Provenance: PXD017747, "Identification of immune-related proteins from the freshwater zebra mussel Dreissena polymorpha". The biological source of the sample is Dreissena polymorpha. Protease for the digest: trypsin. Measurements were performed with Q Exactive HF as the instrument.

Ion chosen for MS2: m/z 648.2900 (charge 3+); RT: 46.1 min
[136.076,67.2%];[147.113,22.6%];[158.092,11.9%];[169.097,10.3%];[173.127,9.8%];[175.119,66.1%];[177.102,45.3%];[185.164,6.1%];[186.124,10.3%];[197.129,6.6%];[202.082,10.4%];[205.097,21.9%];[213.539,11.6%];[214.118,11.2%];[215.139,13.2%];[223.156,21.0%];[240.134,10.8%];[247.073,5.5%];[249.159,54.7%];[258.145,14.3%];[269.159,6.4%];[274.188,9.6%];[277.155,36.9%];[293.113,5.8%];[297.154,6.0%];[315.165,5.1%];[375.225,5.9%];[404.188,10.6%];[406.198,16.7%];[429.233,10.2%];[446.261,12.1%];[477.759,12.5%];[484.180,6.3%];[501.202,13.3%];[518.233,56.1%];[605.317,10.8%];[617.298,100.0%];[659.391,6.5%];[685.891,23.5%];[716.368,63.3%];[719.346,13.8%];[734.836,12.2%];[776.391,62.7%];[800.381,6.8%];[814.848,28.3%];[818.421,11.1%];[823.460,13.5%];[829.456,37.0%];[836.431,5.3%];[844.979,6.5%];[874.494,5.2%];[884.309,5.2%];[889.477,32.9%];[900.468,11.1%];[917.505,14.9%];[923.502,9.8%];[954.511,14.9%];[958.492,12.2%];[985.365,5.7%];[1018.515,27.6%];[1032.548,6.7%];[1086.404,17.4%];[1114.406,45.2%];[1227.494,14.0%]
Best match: GGSLC(cam)SGNETELVVNNDR + a sodium ion in place of a proton (+21.982 Da) (site open)
Match probability: 90%
Not ruled out: none in contention
Taxon: Dreissena polymorpha
What each peak is: y5 617.298 | y1 175.119 | y6 716.368 | y4 518.233 | b11 1114.406 | y7 829.456 | y14++ 814.848 | int GSL 258.145 | b12 1227.494 | y4-NH3 501.202 | y8 958.492 | y13++ 734.836 | y1-NH3 158.092 | int GSL-H2O 240.134 | y3 404.188 | b3 202.082 | b4-H2O 297.154 | b10 985.365 | b9 884.309 | b4 315.165